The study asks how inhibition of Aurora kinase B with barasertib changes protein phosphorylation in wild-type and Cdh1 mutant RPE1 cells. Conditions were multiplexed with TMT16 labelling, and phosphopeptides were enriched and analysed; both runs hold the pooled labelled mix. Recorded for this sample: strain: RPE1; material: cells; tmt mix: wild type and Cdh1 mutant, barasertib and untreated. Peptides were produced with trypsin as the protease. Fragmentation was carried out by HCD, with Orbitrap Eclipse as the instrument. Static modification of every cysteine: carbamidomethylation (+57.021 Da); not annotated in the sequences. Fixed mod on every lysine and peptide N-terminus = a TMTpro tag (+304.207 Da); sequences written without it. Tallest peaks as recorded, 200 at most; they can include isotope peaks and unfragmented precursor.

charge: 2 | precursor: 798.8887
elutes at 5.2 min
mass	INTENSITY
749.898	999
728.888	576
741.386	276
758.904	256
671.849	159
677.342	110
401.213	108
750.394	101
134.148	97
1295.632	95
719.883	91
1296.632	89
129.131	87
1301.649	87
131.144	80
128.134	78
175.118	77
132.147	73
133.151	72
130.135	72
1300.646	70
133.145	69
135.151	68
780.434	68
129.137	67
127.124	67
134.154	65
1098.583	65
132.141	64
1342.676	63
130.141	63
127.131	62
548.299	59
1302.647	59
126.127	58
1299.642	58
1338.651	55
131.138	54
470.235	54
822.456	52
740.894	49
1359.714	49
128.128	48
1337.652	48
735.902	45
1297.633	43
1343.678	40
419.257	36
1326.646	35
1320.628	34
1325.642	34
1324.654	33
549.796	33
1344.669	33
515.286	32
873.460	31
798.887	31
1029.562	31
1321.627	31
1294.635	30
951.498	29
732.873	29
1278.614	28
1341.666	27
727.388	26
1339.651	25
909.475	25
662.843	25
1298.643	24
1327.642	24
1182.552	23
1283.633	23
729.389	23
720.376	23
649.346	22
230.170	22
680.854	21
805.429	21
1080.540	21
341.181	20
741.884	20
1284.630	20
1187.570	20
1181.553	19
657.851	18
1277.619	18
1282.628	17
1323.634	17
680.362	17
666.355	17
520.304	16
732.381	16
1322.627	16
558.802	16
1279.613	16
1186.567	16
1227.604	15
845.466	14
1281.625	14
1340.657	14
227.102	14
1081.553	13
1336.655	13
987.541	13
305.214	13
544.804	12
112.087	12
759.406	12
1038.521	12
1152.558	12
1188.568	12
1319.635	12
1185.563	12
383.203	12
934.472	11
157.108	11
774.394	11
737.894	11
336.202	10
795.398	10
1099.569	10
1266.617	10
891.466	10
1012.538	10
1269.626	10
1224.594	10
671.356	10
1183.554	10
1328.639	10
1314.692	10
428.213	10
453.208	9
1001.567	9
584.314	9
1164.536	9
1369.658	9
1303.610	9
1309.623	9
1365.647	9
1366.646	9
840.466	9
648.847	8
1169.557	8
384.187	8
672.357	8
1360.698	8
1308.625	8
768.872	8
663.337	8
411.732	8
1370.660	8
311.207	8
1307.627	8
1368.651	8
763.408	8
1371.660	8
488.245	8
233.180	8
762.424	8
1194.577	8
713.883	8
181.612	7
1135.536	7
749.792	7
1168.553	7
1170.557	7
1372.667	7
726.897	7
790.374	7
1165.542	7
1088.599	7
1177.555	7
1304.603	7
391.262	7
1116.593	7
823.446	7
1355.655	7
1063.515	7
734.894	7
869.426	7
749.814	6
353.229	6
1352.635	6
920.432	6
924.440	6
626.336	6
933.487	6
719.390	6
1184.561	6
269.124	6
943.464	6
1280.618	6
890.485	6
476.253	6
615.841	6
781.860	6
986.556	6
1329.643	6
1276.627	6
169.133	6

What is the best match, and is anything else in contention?
NEEPVRS[Phospho]PER
Confidence: 0.99

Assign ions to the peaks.
112.09 = imm(R-NH3), 126.13 = tag reporter, 127.12 = tag reporter, 127.13 = tag reporter, 128.13 = tag reporter, 128.13 = tag reporter, 129.13 = tag reporter, 129.14 = tag reporter, 130.14 = tag reporter, 130.14 = tag reporter, 131.14 = tag reporter, 131.14 = tag reporter, 132.14 = tag reporter, 132.15 = tag reporter, 133.15 = tag reporter, 133.15 = tag reporter, 134.15 = tag reporter, 134.15 = tag reporter, 135.15 = tag reporter, 157.11 = y1-H2O+, 175.12 = y1+, 305.21 = whole tag, 353.23 = PVR internal, 383.20 = y3-H2O+, 384.19 = y3-NH3+, 391.26 = a1+, 401.21 = y3+, 411.73 = y7-H3PO4++, 419.26 = b1+, 470.24 = y4-H3PO4+, 476.25 = y8-H3PO4++, 515.29 = b6++, 520.30 = a2+, 548.30 = b2+, 549.80 = b7-H3PO4++, 626.34 = y5-H3PO4+, 649.35 = a3+, 662.84 = b9-H3PO4++, 677.34 = b3+, 749.90 = precursor-H3PO4++, 750.39 = precursor-H3PO4++ M+1, 774.39 = b4+, 790.37 = precursor-NH3++, 798.89 = precursor++, 822.46 = y7-H3PO4+, 845.47 = a5+, 873.46 = b5+, 920.43 = y7+, 951.50 = y8-H3PO4+, 1001.57 = a6+, 1012.54 = b6-NH3+, 1029.56 = b6+, 1080.54 = y9-H3PO4+, 1081.55 = y9-H3PO4+ M+1, 1098.58 = b7-H3PO4+

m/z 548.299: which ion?
The ion b2+ accounts for m/z 548.299: the first 2 residues (NE), charge 1+.